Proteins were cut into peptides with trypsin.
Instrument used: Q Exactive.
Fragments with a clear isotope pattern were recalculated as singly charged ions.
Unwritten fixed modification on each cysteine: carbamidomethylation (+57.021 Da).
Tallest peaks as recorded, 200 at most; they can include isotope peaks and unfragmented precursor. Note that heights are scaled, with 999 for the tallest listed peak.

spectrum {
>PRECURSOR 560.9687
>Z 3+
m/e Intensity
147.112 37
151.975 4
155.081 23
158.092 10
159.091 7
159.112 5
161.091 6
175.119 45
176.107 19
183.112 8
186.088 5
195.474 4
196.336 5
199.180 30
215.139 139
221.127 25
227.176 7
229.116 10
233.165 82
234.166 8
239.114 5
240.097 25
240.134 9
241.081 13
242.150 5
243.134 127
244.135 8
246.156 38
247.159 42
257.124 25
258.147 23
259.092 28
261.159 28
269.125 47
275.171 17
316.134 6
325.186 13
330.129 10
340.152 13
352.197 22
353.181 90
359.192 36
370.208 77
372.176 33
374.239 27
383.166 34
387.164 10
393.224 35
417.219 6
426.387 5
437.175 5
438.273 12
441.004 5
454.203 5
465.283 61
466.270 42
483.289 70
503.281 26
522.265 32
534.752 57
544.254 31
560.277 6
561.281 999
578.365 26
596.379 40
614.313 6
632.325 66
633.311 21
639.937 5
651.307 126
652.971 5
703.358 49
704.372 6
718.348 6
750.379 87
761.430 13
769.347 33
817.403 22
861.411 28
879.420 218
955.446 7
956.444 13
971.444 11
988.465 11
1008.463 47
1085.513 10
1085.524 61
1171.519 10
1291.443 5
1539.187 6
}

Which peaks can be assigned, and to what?
147.112 = y1 | 239.114 = b2-H2O | 240.097 = b2-NH3 | 257.124 = b2 | 258.147 = y2-NH3 | 269.125 = internal-PGN | 275.171 = y2 | 330.129 = internal-AEE | 352.197 = b3-H2O | 353.181 = b3-NH3 | 370.208 = b3 | 374.239 = y3 | 383.166 = internal-PGNN | 454.203 = internal-PGNNA | 465.283 = b4-H2O | 466.270 = b4-NH3 | 483.289 = b4 | 503.281 = y4 | 534.752 = y10-NH3²⁺ | 578.365 = b5-H2O | 596.379 = b5 | 614.313 = y5-H2O | 632.325 = y5 | 703.358 = y6 | 704.372 = y13-NH3²⁺ | 817.403 = y7 | 971.444 = y9-NH3 | 988.465 = y9 | 1085.524 = y10

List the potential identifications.
1. QQLIIPGNNAEEVQK [0.99]

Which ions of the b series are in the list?
b2, b3, b4 and b5.

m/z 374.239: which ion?
m/z 374.239 is assigned as y3, that is, the last 3 residues (VQK), charge 1+.